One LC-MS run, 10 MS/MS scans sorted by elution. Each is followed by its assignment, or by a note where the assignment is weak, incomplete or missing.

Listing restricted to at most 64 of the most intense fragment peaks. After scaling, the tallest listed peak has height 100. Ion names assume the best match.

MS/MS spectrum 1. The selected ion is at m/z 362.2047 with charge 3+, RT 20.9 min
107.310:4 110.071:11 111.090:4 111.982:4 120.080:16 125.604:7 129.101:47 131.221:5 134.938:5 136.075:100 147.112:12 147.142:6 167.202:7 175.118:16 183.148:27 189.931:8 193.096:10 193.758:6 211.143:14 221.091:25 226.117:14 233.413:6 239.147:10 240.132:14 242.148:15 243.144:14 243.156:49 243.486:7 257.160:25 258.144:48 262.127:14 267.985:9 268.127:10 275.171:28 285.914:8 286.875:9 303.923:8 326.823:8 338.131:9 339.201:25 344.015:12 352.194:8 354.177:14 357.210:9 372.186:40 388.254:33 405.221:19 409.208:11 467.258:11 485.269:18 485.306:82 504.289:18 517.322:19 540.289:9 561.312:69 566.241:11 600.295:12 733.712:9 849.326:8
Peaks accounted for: 147.112 (y1), 275.171 (y2), 388.254 (y3), 485.306 (y4), 243.156 (y4++), 357.210 (y6++), 243.144 (b2), 372.186 (b3), 485.269 (b4), 600.295 (b5), 129.101 (y1-H2O), 257.160 (y2-H2O), 258.144 (y2-NH3), 226.117 (b2-NH3), 354.177 (b3-H2O), 467.258 (b4-H2O), 339.201 (int. PIQ)
Candidate sequences:
1. NKELDPIQK | almost certain
Theoretical neutral mass: 1083.5924 Da
Precursor mass error: -0.1 ppm
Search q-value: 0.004

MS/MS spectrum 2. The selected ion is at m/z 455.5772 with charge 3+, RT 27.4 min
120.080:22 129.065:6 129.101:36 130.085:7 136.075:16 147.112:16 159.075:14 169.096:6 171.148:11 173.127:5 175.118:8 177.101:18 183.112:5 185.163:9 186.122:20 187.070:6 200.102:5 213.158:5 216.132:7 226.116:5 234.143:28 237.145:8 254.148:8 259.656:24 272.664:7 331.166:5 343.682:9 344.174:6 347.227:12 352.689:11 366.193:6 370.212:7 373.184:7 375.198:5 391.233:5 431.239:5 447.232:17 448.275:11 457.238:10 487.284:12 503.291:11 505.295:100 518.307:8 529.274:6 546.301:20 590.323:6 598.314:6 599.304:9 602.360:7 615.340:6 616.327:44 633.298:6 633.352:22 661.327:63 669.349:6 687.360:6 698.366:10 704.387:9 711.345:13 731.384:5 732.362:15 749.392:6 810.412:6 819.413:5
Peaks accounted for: 147.112 (y1), 234.143 (y2), 347.227 (y3), 448.275 (y4), 505.295 (y5), 633.352 (y6), 704.387 (y7), 819.413 (y8), 447.232 (b4), 546.301 (b5), 661.327 (b6), 331.166 (b6++), 732.362 (b7), 129.101 (y1-H2O), 130.085 (y1-NH3), 216.132 (y2-H2O), 487.284 (y5-H2O), 615.340 (y6-H2O), 616.327 (y6-NH3), 687.360 (y7-NH3), 373.184 (b3-NH3), 529.274 (b5-NH3), 518.307 (a5), 159.075 (int. GT), 186.122 (int. KG), 187.070 (int. DA), 200.102 (int. AQ), 120.080 (imm F)
Candidate sequences:
1. (+57.02)-GFKGVDAQGTLSK | more likely than not

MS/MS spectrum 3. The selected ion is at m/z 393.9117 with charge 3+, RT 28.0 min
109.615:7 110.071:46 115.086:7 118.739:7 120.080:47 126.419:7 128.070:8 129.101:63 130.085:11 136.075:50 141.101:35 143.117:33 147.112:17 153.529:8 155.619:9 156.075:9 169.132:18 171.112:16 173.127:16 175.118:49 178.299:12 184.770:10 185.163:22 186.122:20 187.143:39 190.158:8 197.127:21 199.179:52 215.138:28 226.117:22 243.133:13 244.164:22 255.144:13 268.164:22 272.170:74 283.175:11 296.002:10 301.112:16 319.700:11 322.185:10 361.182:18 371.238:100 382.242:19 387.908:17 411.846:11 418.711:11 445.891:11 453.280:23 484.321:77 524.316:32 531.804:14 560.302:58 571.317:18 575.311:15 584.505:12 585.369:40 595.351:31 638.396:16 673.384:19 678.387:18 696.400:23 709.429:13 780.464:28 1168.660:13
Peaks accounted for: 175.118 (y1), 272.170 (y2), 371.238 (y3), 186.122 (y3++), 484.321 (y4), 585.369 (y5), 283.175 (b2), 382.242 (b3), 453.280 (b4), 524.316 (b5), 595.351 (b6), 696.400 (b7), 255.144 (y2-NH3), 638.396 (y6-H2O), 319.700 (y6-H2O++), 709.429 (y7-H2O), 780.464 (y8-H2O), 678.387 (b7-H2O), 387.908 (parent-H2O+++), 268.164 (int. PVA)
Candidate sequences:
1. K(+57.02)PVAAATIVPR | less likely
2. (+57.02)-KPVAAATIVPR | less likely

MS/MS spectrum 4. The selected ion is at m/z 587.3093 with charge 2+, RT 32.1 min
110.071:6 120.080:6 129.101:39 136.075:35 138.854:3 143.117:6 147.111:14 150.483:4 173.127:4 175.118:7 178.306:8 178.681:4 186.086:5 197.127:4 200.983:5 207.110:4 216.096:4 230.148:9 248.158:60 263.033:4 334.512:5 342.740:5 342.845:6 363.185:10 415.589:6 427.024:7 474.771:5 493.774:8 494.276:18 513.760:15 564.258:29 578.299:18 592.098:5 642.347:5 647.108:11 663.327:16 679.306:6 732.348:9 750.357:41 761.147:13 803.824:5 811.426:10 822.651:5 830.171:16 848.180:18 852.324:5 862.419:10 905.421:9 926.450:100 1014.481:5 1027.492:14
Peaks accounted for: 147.111 (y1), 248.158 (y2), 363.185 (y3), 494.276 (y9++), 811.426 (b7), 926.450 (b8), 1027.492 (b9), 129.101 (y1-H2O), 230.148 (y2-H2O), 578.299 (parent-H2O++)
Candidate sequences:
1. (+57.02)-EAAPEKKDTK | less likely

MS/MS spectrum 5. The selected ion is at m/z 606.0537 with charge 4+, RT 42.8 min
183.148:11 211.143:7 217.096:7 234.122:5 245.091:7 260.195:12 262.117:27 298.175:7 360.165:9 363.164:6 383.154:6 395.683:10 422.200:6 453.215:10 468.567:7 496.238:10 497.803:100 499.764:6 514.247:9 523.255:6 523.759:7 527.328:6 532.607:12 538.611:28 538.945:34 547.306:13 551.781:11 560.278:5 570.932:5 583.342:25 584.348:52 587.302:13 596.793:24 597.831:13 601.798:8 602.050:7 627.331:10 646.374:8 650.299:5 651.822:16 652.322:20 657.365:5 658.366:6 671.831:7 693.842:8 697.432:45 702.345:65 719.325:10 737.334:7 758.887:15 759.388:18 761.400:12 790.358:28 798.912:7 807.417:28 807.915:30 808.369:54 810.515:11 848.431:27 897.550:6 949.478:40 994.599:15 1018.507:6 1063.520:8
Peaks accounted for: 260.195 (y2), 583.342 (y5), 551.781 (y10++), 587.302 (y11++), 651.822 (y12++), 702.345 (y13++), 468.567 (y13+++), 758.887 (y14++), 807.417 (y15++), 538.611 (y15+++), 650.299 (b5), 737.334 (b6), 808.369 (b7), 453.215 (b8++), 1018.507 (b9), 560.278 (b10++), 719.325 (b6-H2O), 360.165 (b6-H2O++), 790.358 (b7-H2O), 395.683 (b7-H2O++), 601.798 (parent-NH3++++), 538.945 (y15+++ 13C), 602.050 (parent-NH3++++ 13C), 652.322 (y12++ 13C), 759.388 (y14++ 13C), 807.915 (y15++ 13C)
Candidate sequences:
1. APH(+57.02)WTSAPLTEASAHSHPPEIK | less likely
2. (+57.02)-APHWTSAPLTEASAHSHPPEIK | less likely

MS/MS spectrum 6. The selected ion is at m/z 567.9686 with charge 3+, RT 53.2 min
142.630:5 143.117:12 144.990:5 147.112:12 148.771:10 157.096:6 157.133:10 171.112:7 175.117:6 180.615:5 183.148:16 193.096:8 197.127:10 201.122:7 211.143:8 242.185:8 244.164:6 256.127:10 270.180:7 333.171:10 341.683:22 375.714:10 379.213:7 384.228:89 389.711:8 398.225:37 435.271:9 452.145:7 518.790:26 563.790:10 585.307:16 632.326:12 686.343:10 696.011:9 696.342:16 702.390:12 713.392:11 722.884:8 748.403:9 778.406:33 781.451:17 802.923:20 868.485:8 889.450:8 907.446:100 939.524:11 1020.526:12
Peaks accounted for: 175.117 (y1), 435.271 (y3), 778.406 (y6), 907.446 (y7), 1020.526 (y8), 585.307 (b4), 341.683 (b5++), 398.225 (b6++), 333.171 (b5-NH3++)
Candidate sequences:
1. (+57.02)-RKENPIEDDLIFR | about even
2. RK(+57.02)ENPIEDDLIFR | less likely

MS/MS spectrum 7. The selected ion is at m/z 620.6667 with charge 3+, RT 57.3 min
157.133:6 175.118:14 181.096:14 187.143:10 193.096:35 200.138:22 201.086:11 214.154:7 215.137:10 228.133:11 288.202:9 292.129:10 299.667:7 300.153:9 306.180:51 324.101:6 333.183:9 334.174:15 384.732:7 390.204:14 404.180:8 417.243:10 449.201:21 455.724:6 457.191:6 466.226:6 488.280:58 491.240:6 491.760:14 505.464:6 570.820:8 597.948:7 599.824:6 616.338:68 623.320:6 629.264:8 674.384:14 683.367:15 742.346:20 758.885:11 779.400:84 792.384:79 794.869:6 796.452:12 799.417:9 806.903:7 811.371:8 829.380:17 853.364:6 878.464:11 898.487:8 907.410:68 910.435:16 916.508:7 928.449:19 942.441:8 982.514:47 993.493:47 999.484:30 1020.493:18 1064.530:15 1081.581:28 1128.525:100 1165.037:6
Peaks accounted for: 175.118 (y1), 288.202 (y2), 417.243 (y3), 488.280 (y4), 616.338 (y5), 779.400 (y6), 390.204 (y6++), 878.464 (y7), 993.493 (y8), 1064.530 (y9), 200.138 (b2), 683.367 (b6), 796.452 (b7), 982.514 (b9), 491.760 (b9++), 1081.581 (b10), 299.667 (y5-H2O++), 333.183 (b6-H2O++), 300.153 (int. LAD), 449.201 (int. ADVY)
Candidate sequences:
1. AKEPTK(+27.99)LADVYQAELR | highly likely
2. AK(+27.99)EPTKLADVYQAELR | less likely
Theoretical neutral mass: 1858.9789 Da
Precursor mass error: -0.3 ppm

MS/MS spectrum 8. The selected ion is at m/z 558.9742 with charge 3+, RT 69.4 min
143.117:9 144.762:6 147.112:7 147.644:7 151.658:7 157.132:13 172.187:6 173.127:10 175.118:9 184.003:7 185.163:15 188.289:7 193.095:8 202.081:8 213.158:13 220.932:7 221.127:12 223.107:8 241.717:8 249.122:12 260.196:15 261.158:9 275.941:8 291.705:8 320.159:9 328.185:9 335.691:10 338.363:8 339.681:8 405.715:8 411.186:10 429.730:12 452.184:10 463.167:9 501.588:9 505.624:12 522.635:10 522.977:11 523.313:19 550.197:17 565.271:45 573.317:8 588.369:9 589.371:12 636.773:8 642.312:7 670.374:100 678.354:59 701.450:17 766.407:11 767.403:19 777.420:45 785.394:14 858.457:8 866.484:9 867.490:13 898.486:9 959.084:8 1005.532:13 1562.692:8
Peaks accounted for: 147.112 (y1), 260.196 (y2), 573.317 (y5), 670.374 (y6), 335.691 (y6++), 785.394 (y7), 898.486 (y8), 452.184 (b3), 565.271 (b4), 678.354 (b5), 339.681 (b5++), 777.420 (b6), 1005.532 (b8), 185.163 (int. LV-CO), 213.158 (int. LV), 328.185 (int. VLD), 411.186 (int. DPPT)
Candidate sequences:
1. (+57.02)-HEQILVLDPPTDLK | about even
2. H(+57.02)EQILVLDPPTDLK | less likely
3. HE(+57.02)QILVLDPPTDLK | less likely

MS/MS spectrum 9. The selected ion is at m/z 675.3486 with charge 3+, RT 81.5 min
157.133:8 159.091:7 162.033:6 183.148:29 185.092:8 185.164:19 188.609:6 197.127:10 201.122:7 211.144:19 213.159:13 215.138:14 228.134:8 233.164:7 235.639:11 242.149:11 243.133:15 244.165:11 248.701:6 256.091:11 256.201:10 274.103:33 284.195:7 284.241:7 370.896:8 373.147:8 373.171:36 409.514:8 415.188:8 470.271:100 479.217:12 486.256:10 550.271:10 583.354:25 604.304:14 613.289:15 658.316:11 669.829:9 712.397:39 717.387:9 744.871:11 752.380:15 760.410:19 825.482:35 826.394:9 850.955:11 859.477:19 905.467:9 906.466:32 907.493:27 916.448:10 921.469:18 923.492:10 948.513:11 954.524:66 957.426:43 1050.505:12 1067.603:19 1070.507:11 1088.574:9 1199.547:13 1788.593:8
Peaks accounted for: 470.271 (y4), 235.639 (y4++), 583.354 (y5), 712.397 (y6), 825.482 (y7), 954.524 (y8), 1067.603 (y9), 274.103 (b2), 373.171 (b3), 486.256 (b4), 957.426 (b9), 1070.507 (b10), 1199.547 (b11), 256.091 (b2-H2O), 183.148 (int. IP-CO), 185.164 (int. VI-CO), 211.144 (int. IP), 213.159 (int. VI), 215.138 (int. IE-CO), 242.149 (int. QI), 243.133 (int. IE)
Candidate sequences:
1. (+57.02)-SEVIGDGNQIEIEIPPTR | more likely than not
2. SE(+57.02)VIGDGNQIEIEIPPTR | less likely

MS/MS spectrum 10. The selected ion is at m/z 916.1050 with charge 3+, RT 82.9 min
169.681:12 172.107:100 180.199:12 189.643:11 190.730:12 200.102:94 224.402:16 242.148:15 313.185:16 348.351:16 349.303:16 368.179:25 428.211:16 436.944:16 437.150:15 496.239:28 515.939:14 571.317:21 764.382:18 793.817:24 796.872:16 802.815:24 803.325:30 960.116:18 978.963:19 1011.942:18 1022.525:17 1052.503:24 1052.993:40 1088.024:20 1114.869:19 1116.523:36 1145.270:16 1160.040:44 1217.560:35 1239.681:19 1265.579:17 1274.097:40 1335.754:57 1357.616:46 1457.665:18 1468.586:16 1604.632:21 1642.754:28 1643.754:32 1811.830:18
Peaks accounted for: 1357.616 (y12), 1642.754 (y14), 978.963 (y17++), 1052.503 (y18++), 1088.024 (y19++), 1116.523 (y20++), 1160.040 (y21++), 1217.560 (y22++), 1274.097 (y23++), 200.102 (b2), 313.185 (b3), 428.211 (b4), 1265.579 (y23-NH3++), 1811.830 (b17-H2O), 172.107 (a2), 1643.754 (y14 13C)
Candidate sequences:
1. (+57.02)-AALDSGAFQSVWVSTDHDEIENVAK | less likely

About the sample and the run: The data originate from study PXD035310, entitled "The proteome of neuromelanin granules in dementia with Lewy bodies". Sample from Homo sapiens. Exploratory study of the proteome of neuromelanin granules and the surrounding substantia nigra tissue, isolated by laser microdissection from post-mortem brains of dementia with Lewy bodies cases and healthy controls. Global label-free data-dependent proteomics was validated by targeted parallel reaction monitoring. Enzyme used for proteolysis: trypsin. The instrument was Orbitrap Fusion Lumos, and the fragmentation method was HCD.